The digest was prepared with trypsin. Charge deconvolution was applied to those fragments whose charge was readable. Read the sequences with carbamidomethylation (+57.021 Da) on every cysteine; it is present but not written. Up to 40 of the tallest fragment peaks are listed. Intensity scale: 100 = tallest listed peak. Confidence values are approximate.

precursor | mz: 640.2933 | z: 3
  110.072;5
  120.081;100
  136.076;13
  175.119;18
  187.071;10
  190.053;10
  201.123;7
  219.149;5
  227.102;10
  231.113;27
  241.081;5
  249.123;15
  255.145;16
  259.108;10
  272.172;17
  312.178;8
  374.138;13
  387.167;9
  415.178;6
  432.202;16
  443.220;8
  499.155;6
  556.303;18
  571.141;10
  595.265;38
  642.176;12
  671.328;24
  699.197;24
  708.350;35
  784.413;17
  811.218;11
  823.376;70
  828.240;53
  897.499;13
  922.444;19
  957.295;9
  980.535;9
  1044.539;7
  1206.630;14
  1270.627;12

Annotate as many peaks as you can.
175.12 (y1), 312.18 (y2), 443.22 (y3), 556.30 (y4), 671.33 (y5), 784.41 (y6), 897.50 (y7), 1044.54 (y8), 1270.63 (y10), 980.54 (y8-CH4SO), 1206.63 (y10-CH4SO), 259.11 (b2-H2O), 387.17 (b3-H2O), 249.12 (a2), 374.14 (PEM(ox) internal), 110.07 (Imm-H), 120.08 (Imm-F)

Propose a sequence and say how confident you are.
EFQEDPEM(ox)LLDLMHR
Estimated confidence: confident, 99%

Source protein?
Dedicator of cytokinesis protein 7 isoform X1 (LOC118273235, A0A9R0EWG3, Spodoptera frugiperda), residues 1509 to 1523 (other genes whose proteins hold it: 2).

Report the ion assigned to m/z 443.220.
m/z 443.220 is y3: the last 3 residues (MHR), charge 1+.